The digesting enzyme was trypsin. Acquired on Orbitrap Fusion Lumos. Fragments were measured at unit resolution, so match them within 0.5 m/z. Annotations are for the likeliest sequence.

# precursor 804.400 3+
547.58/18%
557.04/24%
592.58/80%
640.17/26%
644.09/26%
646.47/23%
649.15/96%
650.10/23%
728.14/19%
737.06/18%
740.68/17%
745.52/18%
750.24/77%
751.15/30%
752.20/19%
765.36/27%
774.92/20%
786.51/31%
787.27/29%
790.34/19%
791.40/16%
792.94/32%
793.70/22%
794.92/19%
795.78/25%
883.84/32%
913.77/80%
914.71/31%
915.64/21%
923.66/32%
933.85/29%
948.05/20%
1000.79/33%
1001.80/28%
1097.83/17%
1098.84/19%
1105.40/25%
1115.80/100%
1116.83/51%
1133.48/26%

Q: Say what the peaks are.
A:
547.58: y5
557.04: b10++
592.58: b11++
640.17: b12-H2O++
646.47: y6
649.15: b12++
745.52: y7
750.24: b14++
765.36: b7
883.84: b17++
913.77: y9
914.71: y9 isotope
1000.79: y10
1115.80: y11
1116.83: y11 isotope
1133.48: b22++

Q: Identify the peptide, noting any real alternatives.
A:
#1 HDQSPLSEAM[+15.9949]AIDSPAVVSEALK | 99%